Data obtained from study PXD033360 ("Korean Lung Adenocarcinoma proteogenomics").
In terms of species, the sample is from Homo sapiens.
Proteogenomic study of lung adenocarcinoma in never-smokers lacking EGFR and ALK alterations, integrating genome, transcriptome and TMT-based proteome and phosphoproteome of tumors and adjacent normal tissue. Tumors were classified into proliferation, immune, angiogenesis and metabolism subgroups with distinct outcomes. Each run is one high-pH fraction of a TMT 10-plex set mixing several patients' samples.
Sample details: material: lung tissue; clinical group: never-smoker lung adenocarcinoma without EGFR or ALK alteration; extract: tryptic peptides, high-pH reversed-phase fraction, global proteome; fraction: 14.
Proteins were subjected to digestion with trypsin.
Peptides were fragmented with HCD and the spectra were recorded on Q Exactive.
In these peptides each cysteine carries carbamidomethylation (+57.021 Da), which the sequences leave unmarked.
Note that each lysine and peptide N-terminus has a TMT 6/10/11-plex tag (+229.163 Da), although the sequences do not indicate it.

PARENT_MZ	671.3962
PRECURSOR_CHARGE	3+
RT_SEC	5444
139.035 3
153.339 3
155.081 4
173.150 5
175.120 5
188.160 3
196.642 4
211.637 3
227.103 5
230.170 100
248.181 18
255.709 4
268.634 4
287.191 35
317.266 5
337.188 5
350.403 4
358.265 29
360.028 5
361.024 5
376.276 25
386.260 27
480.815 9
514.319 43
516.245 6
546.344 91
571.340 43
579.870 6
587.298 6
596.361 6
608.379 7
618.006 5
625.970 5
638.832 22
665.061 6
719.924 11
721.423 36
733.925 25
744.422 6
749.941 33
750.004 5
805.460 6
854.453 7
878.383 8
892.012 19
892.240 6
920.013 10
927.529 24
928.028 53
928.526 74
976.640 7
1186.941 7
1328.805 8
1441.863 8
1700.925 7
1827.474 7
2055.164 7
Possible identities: {"GVQGP[+15.9949]P[+15.9949]GPTGKP[+15.9949]GK": 0.75, "something unlisted": 0.25}
Ions assigned:
internal GP	155.08
internal P[+15.9949]P[+15.9949]	227.10
cleaved tag	230.17
b1	287.19
a2	358.27
y1	376.28
b2	386.26
y5 2+	480.82
b3	514.32
y3	546.34
b4	571.34
y7 2+	579.87
y8 2+	608.38
y10 2+	721.42
b11 2+	733.93
y11 2+	749.94
y12-NH3 2+	805.46
b7	854.45
y9	1328.81
y10	1441.86